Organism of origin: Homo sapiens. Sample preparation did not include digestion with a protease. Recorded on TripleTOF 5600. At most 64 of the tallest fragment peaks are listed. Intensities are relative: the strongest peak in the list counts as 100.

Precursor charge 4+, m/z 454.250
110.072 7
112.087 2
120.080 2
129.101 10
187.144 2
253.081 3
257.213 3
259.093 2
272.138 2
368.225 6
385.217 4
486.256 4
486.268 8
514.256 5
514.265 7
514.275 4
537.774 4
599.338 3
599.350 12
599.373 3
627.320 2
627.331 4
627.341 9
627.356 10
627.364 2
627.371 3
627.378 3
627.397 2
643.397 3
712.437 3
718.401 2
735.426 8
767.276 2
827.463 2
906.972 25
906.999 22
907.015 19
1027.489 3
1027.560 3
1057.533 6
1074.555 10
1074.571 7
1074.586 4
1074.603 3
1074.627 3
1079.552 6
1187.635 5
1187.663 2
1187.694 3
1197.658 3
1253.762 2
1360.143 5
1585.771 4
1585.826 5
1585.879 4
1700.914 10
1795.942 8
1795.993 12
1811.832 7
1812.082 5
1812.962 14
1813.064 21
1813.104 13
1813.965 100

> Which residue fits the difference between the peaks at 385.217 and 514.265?
The gap comes to 129.048. The residue that fits is glutamate (E), residue mass 129.043.

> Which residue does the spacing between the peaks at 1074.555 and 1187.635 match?
Observed 113.080, residue mass 113.084, matched to leucine or isoleucine (L/I).

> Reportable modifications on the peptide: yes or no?
None to report.

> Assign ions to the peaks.
735.426 (y5); 368.225 (y5(2+)); 1074.555 (y8 +SHD); 537.774 (y8(2+)); 1187.635 (y9 +I); 1585.879 (y12 +REI); 1700.914 (y13 +D); 385.217 (b3 +IDR); 514.265 (b4 +E); 627.341 (b5 +I); 827.463 (b7 +IS); 1079.552 (b9 +HD); 718.401 (y5-17); 1057.533 (y8-17); 486.268 (a4); 599.350 (a5); 1813.965 (parent); 110.072 (Imm-H); 112.087 (Imm-R-17); 120.080 (Imm-F)

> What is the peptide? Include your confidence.
1. IDREIISHDTRRFR 99%